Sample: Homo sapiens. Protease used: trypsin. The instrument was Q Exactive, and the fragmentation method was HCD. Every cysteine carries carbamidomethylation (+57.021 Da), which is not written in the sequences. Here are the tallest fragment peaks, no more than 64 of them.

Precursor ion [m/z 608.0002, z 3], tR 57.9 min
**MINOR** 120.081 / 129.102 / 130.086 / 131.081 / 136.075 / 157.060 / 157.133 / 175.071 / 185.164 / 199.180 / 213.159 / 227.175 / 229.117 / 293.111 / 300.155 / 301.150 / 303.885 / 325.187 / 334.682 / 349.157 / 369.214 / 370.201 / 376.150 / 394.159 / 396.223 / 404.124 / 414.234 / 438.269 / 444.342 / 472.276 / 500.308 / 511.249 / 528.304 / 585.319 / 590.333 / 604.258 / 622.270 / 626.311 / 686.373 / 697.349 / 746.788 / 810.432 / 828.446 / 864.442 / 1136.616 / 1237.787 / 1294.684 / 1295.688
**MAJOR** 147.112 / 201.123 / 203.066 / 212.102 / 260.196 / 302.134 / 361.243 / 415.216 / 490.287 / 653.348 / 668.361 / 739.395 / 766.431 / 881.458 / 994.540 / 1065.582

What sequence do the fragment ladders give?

Precursor m/z 608.0002, charge 3+, neutral mass 1820.979 Da.

y ladder, starting at 19.018 for water plus a proton, read from the C-terminus:
y1 147.112: +128.094 = K
y2 260.196: +113.084 = L/I
y3 361.243: +101.047 = T
y4 490.287: +129.044 = E
y5 653.348: +163.061 = Y
y6 766.431: +113.083 = L/I
y7 881.458: +115.027 = D
y8 994.540: +113.082 = L/I
y9 1065.582: +71.042 = A
y10 1136.616: +71.034 = A
y12 1294.684: +158.068 = possibly A + S, or G + T (order not shown)
Going from the last y ion to the whole peptide (MH+): 527.30 = a gap that this step does not resolve

The b-ion series, read from the N-terminus, with a start of 1.007 (one proton):
b2 203.066: +202.059 = possibly A + M, or D + S (order not shown)
b3 302.134: +99.068 = V
b4 415.216: +113.082 = L/I
b5 528.304: +113.088 = L/I
b6 585.319: +57.015 = G
b7 686.373: +101.054 = T
b9 828.446: +142.073 = tentatively A + A

Result: {202.059}VLLGTAALDLYETLK, incomplete where a mass is shown. L stands for leucine or isoleucine, which have the same mass.

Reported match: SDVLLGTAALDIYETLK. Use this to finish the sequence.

SD weighs 202.059, for the gap of 202.059.
Its calculated mass is 1820.977 Da, and the precursor gives 1820.979.

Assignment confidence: 99%
Peak identities: y1 +K = 147.112, y2 +L = 260.196, y3 +T = 361.243, y4 +E = 490.287, y5 +Y = 653.348, y6 +I = 766.431, y7 +D = 881.458, y8 +L = 994.540, y9 +A = 1065.582, y10 +A = 1136.616, y12 +GT = 1294.684, b2 +SD = 203.066, b3 +V = 302.134, b4 +L = 415.216, b5 +L = 528.304, b6 +G = 585.319, b7 +T = 686.373, b9 +AA = 828.446, y1-H2O = 129.102, y1-NH3 = 130.086, y4-H2O = 472.276, y7-NH3 = 864.442, b7-H2O = 668.361, b8-H2O = 739.395, b9-H2O = 810.432, a2 = 175.071, a5 = 500.308, internal-VL-CO = 185.164, internal-LL-CO = 199.180, internal-LD-CO = 201.123, internal-VL = 213.159, internal-LL = 227.175, internal-LD = 229.117, internal-YE = 293.111, internal-ALD = 300.155, internal-GTAA = 301.150, internal-YET-H2O = 376.150, internal-YET = 394.159, immonium Y = 136.075, y12 isotope = 1295.688